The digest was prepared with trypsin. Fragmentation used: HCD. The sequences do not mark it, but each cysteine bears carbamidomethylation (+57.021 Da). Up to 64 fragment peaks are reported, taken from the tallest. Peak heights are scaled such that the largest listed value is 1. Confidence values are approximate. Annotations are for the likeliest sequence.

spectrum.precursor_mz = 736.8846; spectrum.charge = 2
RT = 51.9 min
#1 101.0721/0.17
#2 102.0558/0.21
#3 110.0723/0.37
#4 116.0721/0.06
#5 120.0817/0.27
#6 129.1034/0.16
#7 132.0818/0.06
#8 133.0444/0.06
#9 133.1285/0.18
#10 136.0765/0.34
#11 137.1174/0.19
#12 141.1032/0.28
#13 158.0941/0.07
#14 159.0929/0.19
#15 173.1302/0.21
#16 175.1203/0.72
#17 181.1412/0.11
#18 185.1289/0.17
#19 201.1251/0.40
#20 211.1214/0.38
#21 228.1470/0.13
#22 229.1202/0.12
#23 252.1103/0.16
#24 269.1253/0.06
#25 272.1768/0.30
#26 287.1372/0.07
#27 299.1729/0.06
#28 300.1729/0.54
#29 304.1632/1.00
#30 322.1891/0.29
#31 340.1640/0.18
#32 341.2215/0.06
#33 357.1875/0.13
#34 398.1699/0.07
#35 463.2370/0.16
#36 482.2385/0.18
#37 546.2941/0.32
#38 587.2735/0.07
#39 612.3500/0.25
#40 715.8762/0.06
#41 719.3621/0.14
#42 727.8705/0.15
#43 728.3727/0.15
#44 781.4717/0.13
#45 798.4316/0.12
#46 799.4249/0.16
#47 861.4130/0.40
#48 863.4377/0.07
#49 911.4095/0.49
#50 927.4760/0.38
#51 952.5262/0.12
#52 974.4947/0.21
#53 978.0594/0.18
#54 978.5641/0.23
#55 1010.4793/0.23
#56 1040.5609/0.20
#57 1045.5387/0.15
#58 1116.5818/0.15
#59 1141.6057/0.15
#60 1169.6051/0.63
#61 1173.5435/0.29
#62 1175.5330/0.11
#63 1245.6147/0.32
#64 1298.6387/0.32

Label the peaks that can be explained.
304.1632 (y2), 175.1203 (y1), 1169.6051 (b10), 300.1729 (internal-IW), 861.4130 (y6), 927.4760 (b8), 211.1214 (b2-NH3), 546.2941 (y4), 1298.6387 (b11), 1245.6147 (y10), 272.1768 (internal-IW-CO), 612.3500 (b6), 974.4947 (y7), 102.0558 (Imm-E), 1040.5609 (b9), 159.0929 (Imm-W), 482.2385 (b5-NH3), 340.1640 (b3-NH3), 185.1289 (internal-AI), 728.3727 (prec-NH3^2), 727.8705 (prec-H2O^2), 1116.5818 (y9), 1141.6057 (a10), 1045.5387 (y8), 228.1470 (b2), 357.1875 (b3), 798.4316 (b7), 158.0941 (y1-NH3), 287.1372 (y2-NH3)

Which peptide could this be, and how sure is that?
AREAAIWELEER (confident)

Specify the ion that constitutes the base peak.
The identity of the m/z 304.1632 peak is y2: the last 2 residues (ER), charge 1+.

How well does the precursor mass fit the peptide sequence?
Theoretical m/z 736.8782; mass error +8.6 ppm.

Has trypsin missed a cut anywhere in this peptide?
The enzyme failed to cut after R2, giving a count of 1.